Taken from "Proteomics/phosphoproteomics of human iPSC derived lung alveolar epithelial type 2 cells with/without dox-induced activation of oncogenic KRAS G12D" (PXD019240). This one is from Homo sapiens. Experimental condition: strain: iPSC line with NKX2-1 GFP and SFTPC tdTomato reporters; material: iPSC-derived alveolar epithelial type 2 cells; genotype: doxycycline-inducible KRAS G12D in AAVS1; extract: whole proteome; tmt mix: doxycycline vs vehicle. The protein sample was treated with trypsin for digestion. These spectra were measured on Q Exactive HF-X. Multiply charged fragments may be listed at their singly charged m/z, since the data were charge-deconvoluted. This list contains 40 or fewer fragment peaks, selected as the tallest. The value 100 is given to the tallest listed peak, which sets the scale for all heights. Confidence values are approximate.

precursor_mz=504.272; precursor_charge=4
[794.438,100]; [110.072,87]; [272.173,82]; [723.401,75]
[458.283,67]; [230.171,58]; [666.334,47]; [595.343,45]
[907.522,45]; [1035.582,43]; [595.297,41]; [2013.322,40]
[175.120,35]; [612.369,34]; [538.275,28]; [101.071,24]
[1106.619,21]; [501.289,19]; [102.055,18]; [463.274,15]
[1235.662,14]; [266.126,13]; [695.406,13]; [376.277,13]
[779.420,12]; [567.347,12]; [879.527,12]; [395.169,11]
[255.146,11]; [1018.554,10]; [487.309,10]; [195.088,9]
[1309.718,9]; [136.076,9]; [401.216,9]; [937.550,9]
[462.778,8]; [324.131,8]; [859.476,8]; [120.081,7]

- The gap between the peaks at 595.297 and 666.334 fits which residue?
  Gap: 71.037 | Match: alanine (A) | Residue mass: 71.037

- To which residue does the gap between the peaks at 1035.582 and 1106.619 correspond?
  Taking the difference yields 71.037, in agreement with alanine (A), residue mass 71.037.

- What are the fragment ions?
  175.120 -> y1 +R | 272.173 -> y2 +P | 401.216 -> y3 +E | 538.275 -> y4 +H | 595.297 -> y5 +G | 666.334 -> y6 +A | 779.420 -> y7 +I | 458.283 -> b1 +(tmt)-K(succ) | 595.343 -> b2 +H | 723.401 -> b3 +Q | 794.438 -> b4 +A | 907.522 -> b5 +L | 1035.582 -> b6 +Q | 1106.619 -> b7 +A | 1235.662 -> b8 +E | 255.146 -> y2-NH3 | 1018.554 -> b6-NH3 | 567.347 -> a2 | 695.406 -> a3 | 879.527 -> a5 | 195.088 -> GH internal | 266.126 -> HQ internal | 324.131 -> GHE internal | 395.169 -> AGHE internal | 101.071 -> Q immonium | 102.055 -> E immonium | 110.072 -> H immonium | 230.171 -> cleaved tag

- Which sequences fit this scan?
  (tmt)-K(succ)HQALQAEIAGHEPR
How sure: fairly high